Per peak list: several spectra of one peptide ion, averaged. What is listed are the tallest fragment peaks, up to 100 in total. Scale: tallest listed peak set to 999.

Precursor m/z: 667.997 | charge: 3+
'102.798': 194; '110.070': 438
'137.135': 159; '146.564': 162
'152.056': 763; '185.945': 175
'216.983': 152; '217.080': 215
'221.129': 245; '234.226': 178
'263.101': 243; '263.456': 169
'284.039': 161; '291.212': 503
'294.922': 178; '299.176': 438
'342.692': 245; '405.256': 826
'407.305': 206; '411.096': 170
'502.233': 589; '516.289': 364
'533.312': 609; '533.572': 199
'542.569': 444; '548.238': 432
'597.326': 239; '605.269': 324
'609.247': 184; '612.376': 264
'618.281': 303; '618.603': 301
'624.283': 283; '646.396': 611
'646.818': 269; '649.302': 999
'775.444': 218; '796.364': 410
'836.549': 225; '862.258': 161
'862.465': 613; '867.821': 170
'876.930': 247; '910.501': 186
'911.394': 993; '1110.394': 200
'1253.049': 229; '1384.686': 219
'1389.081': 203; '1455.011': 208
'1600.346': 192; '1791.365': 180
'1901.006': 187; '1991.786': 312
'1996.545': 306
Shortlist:
- [iTRAQ4plex]-ENNFFDTQSELQNK[iTRAQ4plex]	almost certain
Molecular formula: C81[13C]6H132N22[15N]2O30
Theoretical neutral mass: 2000.9683 Da
Identified fragments: 291.212 [y1]; 405.256 [y2]; 502.233 [b3]; 516.289 [y3-17]; 533.312 [y3]; 646.396 [y4]; 649.302 [b4]; 775.444 [y5]; 796.364 [b5]; 862.465 [y6]; 911.394 [b6]

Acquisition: In terms of species, the sample is from Plasmodium falciparum. The fragmentation method was HCD.